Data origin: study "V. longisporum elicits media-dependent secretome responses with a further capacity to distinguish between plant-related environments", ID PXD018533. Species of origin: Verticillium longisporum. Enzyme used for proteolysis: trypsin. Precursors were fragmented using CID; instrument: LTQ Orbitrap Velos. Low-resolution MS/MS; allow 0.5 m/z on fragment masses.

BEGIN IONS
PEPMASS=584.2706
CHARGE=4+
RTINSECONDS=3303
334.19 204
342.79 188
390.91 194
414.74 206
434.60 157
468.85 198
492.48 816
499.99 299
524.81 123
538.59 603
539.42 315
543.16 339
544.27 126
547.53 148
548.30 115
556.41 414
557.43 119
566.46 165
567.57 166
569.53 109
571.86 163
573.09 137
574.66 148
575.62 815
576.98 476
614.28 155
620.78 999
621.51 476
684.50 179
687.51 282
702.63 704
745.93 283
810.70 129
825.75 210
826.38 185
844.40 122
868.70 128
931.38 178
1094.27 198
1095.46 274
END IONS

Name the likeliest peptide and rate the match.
{"WADAVGDESYAWDALQPHFR": "confident, 99%"}

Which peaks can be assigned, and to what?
{"y5++": 342.79, "y11+++": 468.85, "y8++": 492.48, "b5": 543.16, "b5 isotope": 544.27, "y4": 556.41, "y4 isotope": 557.43, "y10++": 620.78, "y5": 684.50, "y11++": 702.63, "y12++": 745.93, "y13++": 810.70, "b15++": 825.75, "b8": 844.40, "y7": 868.70, "b9": 931.38, "b10": 1094.27}